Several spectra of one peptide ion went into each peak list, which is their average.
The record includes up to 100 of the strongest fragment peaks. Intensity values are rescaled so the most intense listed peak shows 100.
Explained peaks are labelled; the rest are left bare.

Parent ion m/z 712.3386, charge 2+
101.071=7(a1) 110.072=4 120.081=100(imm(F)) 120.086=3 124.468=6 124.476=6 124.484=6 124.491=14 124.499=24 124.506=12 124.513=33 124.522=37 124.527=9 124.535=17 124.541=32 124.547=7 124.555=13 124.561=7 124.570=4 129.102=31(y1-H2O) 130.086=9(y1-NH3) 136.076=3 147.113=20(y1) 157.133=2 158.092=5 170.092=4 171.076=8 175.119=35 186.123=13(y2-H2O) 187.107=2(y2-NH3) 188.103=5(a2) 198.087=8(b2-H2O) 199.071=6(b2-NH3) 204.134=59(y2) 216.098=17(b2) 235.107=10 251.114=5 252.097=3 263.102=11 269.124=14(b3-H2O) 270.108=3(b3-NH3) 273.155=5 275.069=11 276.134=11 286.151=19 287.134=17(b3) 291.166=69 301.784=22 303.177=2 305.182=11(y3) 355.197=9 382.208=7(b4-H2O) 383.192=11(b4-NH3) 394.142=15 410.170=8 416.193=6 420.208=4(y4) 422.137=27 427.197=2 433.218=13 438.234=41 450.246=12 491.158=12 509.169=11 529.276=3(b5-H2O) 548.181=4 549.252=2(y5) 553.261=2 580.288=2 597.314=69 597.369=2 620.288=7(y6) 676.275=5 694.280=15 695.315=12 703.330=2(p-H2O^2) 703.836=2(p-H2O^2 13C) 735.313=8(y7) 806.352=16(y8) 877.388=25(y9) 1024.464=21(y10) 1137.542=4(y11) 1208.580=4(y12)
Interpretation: QSALFAADAEDTGK
Posterior probability: 99%
Also possible: none found
Modified residues: none | Molecular formula: C60H94N16O24 | Matched intensity: 38% | Cleavages seen: 12 of 13 | Organism: Escherichia coli | Order not fixed by the main ion series: Q1-S2

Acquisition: The sample was taken from Escherichia coli. Fragmentation mode: HCD.